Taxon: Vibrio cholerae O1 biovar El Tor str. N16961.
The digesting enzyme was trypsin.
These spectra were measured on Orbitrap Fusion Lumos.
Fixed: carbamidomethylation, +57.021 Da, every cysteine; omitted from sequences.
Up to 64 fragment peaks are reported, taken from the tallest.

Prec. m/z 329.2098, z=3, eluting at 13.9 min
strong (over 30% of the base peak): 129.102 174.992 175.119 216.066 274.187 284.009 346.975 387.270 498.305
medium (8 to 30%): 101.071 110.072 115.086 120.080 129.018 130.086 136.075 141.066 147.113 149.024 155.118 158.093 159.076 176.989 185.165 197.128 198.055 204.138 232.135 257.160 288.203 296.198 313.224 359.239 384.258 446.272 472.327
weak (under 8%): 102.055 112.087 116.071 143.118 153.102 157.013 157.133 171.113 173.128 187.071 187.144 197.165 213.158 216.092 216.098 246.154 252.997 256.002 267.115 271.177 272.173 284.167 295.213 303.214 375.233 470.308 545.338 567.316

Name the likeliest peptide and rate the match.
1. KLAASQIVR	0.99

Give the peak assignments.
- 175.119: y1
- 274.187: y2
- 387.270: y3
- 498.305: y4-NH3
- 384.258: b4
- 158.093: y1-NH3
- 257.160: y2-NH3
- 101.071: imm(Q)
- 313.224: b3
- 296.198: b3-NH3
- 295.213: b3-H2O
- 112.087: imm(R-NH3)

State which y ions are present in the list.
y1, y2 and y3.

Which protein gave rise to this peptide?
LPS-assembly lipoprotein LptE (lptE, Q9KTE8), residues 160 to 168.

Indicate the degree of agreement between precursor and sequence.
Error in ppm: -0.4 (calculated m/z 329.2099).

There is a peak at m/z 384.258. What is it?
That peak, m/z 384.258, is b4: the first 4 residues (KLAA), charge 1+.